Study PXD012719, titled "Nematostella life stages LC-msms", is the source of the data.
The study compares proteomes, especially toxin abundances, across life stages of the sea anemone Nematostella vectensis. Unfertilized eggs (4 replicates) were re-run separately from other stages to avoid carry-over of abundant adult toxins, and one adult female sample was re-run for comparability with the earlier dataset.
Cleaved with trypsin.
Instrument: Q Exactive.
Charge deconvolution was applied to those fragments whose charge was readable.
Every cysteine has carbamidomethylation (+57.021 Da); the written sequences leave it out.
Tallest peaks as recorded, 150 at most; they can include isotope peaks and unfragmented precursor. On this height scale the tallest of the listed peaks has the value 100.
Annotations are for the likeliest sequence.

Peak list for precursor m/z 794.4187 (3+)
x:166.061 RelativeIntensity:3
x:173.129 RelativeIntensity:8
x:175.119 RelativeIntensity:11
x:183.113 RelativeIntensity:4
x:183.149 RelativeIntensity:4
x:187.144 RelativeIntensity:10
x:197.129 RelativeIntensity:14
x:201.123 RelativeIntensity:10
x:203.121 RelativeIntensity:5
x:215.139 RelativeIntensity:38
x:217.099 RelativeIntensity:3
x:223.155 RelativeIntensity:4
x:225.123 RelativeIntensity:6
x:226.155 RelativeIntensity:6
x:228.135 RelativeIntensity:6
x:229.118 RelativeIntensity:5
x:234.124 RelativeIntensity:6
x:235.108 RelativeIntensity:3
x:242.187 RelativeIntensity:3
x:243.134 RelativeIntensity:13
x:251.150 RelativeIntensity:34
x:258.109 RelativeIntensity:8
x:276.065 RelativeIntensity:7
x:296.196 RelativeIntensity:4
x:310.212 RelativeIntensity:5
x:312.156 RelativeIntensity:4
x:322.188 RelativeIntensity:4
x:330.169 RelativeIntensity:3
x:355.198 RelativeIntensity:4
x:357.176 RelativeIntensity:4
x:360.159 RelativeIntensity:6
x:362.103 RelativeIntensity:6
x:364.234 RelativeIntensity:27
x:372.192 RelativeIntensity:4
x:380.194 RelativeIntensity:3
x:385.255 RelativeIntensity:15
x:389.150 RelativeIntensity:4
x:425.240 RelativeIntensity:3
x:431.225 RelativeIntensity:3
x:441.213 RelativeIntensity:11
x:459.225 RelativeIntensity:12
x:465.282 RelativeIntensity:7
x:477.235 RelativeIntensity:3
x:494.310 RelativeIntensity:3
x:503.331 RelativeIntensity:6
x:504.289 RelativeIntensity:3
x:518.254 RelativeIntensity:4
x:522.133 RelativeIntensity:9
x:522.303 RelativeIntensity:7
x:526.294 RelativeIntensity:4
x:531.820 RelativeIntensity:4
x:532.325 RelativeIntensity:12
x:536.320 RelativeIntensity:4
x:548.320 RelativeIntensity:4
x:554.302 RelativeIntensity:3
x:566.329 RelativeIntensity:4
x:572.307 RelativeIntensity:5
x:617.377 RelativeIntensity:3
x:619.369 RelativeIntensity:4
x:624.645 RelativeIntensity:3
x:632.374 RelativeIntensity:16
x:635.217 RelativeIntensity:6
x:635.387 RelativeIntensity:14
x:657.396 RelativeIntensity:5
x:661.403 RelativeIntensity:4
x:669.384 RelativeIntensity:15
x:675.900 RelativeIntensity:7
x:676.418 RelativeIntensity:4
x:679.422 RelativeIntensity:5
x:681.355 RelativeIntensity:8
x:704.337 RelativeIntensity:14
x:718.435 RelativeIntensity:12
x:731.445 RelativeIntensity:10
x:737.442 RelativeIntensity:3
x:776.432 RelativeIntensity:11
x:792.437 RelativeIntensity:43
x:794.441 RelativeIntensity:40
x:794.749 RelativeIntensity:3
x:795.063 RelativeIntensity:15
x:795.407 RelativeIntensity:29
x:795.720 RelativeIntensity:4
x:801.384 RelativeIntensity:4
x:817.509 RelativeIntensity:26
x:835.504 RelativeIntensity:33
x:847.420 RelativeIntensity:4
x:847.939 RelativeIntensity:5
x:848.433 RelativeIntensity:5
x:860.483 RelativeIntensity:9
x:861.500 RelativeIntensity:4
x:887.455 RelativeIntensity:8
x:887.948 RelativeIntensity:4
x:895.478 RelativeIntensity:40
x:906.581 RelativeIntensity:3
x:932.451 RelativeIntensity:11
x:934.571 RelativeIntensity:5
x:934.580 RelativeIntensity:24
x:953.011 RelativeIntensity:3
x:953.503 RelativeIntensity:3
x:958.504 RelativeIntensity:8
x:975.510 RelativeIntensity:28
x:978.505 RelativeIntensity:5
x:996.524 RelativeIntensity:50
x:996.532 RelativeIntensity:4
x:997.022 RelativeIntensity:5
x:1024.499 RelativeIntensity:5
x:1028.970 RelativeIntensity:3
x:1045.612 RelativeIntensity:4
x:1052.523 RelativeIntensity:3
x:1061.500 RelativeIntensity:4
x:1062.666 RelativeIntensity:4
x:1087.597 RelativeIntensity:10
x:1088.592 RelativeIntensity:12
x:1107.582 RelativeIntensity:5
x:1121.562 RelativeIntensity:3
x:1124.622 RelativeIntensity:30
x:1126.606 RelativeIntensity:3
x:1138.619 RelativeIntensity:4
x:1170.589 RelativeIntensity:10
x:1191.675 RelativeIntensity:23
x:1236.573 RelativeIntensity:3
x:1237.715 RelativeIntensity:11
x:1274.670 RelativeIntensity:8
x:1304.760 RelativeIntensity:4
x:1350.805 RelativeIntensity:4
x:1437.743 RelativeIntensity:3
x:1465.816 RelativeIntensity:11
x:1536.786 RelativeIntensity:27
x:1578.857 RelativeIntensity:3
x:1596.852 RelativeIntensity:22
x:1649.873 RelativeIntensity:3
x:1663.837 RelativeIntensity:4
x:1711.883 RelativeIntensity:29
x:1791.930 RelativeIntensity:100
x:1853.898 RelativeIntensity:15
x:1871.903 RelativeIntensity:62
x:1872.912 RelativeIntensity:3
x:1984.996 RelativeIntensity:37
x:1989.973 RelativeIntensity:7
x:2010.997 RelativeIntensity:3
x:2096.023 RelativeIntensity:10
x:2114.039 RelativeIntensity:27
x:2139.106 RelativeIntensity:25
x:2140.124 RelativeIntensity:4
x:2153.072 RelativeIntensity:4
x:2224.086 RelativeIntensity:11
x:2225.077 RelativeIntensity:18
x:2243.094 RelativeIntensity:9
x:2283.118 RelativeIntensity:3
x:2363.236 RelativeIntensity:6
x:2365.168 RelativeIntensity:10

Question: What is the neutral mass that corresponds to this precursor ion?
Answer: With 1.00728 as the proton mass, (m/z − 1.00728) × 3 = 2380.234 Da.

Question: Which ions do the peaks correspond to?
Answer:
- y4+, 503.331
- y5+ +E, 632.374
- y6+ +V, 731.445
- y7+ +E, 860.483
- y8+ +D, 975.510
- y9+ +L, 1088.592
- y10+ +W, 1274.670
- y11+ +Y, 1437.743
- y13++ +KE, 847.939
- y14+ +P, 1791.930
- y15++ +I, 953.011
- y16++ +S, 996.524
- y17+ +F, 2139.106
- y18++ +L, 1126.606
- b2+ +EL, 243.134
- b4+ +FS, 477.235
- b9+, 1107.582
- y14-H2O++, 887.455
- b2-H2O+, 225.123
- b3-H2O+, 372.192
- b4-H2O+, 459.225
- b5-H2O+, 572.307
- a2+, 215.139
- PKE internal, 355.198
- PKEYW internal, 704.337
- y13++ isotope, 848.433
- y16++ isotope, 997.022
- y17+ isotope, 2140.124

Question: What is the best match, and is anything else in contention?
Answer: ELFSIPKEYWLDEVESLRK
Posterior probability: 99%

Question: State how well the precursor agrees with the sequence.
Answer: m/z calculated: 794.4178. Resulting error: +1.2 ppm.

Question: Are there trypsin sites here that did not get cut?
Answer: The chain stayed uncut after K7 and R18, which makes 2.

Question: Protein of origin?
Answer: phosphoenolpyruvate carboxykinase (GTP) (NEMVEDRAFT_v1g166171, A7S417), residues 580 to 598.

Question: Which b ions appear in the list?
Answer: b2, b4 and b9.